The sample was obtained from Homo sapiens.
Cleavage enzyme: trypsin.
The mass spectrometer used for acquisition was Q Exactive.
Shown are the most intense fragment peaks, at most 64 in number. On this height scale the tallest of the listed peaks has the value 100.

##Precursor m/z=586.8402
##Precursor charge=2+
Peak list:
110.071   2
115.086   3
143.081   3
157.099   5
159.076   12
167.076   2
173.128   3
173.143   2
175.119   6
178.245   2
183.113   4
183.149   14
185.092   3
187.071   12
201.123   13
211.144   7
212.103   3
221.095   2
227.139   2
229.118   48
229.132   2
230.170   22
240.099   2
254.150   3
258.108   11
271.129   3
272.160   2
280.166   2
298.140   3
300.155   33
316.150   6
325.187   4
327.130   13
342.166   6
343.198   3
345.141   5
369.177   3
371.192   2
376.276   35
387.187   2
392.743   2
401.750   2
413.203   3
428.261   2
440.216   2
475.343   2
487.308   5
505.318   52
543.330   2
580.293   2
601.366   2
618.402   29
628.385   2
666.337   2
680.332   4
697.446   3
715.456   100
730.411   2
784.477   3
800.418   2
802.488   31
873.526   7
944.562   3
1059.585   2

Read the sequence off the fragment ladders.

The precursor sits at m/z 586.8402 with charge 2+, so the neutral mass is 1171.666 Da.

y series, C-terminal end first, starting from the mass of water plus a proton (19.018):
y1 376.276: +357.258 = K(+229.16)
y2 505.318: +129.042 = E
y3 618.402: +113.084 = L/I
y4 715.456: +97.054 = P
y5 802.488: +87.032 = S
y6 873.526: +71.038 = A
y7 944.562: +71.036 = A
y8 1059.585: +115.023 = D
Step from the final y ion to the whole peptide (MH+): 113.09 = L/I

Stepping through the b ions from the N-terminus, beginning from a proton (1.007):
b2 229.118: +228.111 = a gap (could be D + L/I, or E + V, or M + P, in either order)
b3 300.155: +71.037 = A
b4 371.192: +71.037 = A

The matched sequence, IDAASPLEK[+229.1629], has a theoretical mass of 1171.665 Da. The mass differences alone cannot distinguish L from I.

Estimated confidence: 99%
Annotated peaks:
y1 376.28
y2 505.32
y3 618.40
y4 715.46
y5 802.49
y5^2+ 401.75
y6 873.53
y7 944.56
y8 1059.59
b2 229.12
b3 300.16
b4 371.19
y2-H2O 487.31
y4-H2O 697.45
y5-H2O 784.48
y5-H2O^2+ 392.74
y6-H2O^2+ 428.26
b5-H2O 440.22
a2 201.12
a3 272.16
a4 343.20
int AA-CO 115.09
int AA 143.08
int SP-CO 157.10
int AS 159.08
int PL-CO 183.15
int SP 185.09
int DA 187.07
int PL 211.14
int DAA 258.11
int DAAS 345.14
cleaved tag 230.17